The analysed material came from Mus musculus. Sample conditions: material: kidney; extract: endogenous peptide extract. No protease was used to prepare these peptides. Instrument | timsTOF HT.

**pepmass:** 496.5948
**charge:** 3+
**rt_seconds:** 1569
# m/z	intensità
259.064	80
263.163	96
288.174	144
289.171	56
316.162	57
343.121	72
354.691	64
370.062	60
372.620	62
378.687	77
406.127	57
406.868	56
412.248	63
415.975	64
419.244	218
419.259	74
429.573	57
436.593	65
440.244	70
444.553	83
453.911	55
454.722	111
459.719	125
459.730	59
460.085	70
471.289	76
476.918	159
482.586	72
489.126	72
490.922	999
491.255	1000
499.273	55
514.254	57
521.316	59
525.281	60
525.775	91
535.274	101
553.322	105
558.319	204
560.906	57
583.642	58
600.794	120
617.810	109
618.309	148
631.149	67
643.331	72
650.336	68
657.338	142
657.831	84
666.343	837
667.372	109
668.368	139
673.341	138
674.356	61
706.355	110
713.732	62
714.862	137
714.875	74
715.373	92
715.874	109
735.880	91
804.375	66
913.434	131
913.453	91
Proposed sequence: RPWLNMDRMLR
Match confidence: very high, 99%
Could also be: n/a
Calculated monoisotopic mass: 1486.7649 Da
Mass error: -1.6 ppm
Intensity explained: 60%
Backbone bonds with an ion: 9 of 10
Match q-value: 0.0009
What each peak is: 288.174 y4^2, 412.248 a3, 419.244 y3, 440.244 b3, 459.719 y7-NH3^2, 490.922 parent-NH3^3, 491.255 parent-NH3^3 isotope, 535.274 b8^2, 553.322 b4, 558.319 y4-NH3, 600.794 b9^2, 617.810 y9^2, 618.309 y9^2 isotope, 650.336 b5-NH3, 657.338 b10^2, 657.831 y10-NH3^2, 666.343 y10^2, 667.372 b5, 673.341 y5-NH3, 804.375 y6-NH3, 913.434 b7